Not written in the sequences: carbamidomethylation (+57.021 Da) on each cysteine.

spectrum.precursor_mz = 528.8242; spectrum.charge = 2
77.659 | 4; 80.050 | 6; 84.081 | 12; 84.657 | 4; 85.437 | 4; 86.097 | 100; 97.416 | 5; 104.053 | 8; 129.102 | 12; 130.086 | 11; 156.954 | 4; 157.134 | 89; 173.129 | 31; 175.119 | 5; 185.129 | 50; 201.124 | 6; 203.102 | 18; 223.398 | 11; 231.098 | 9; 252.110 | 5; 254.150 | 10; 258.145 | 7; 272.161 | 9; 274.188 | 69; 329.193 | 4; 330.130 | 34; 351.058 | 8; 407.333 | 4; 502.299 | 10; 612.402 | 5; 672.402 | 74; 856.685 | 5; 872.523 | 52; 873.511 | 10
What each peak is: {"175.12": "y1 +R", "274.19": "y2 +V", "502.30": "y4 +LD", "672.40": "y6 +GI", "872.52": "y8 +SL", "185.13": "b2 +AL", "272.16": "b3 +S", "254.15": "b3-H2O", "157.13": "a2", "173.13": "internal LS-CO", "201.12": "internal LS", "258.15": "internal SLG", "86.10": "Imm-L/I"}
What it could be: {"ALSLGILDVR": "confident"}
Modifications: none | From protein: Putative [LysW]-lysine/[LysW]-ornithine hydrolase (lysK, A0A060HLK9) | Species: Nitrososphaera viennensis | Measured neutral mass: 1055.634 Da

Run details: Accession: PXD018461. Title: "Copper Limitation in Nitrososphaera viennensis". The specimen is from Nitrososphaera viennensis EN76. Conditions of this sample: strain: EN76; material: cells; treatment: copper limitation (TETA chelator); time: 13 days; extract: TRIzol protein extract. Digestion was done with trypsin. The instrument in this experiment was Q Exactive Plus. Fragment m/z values are singly charged equivalents where a charge could be assigned, and as recorded otherwise.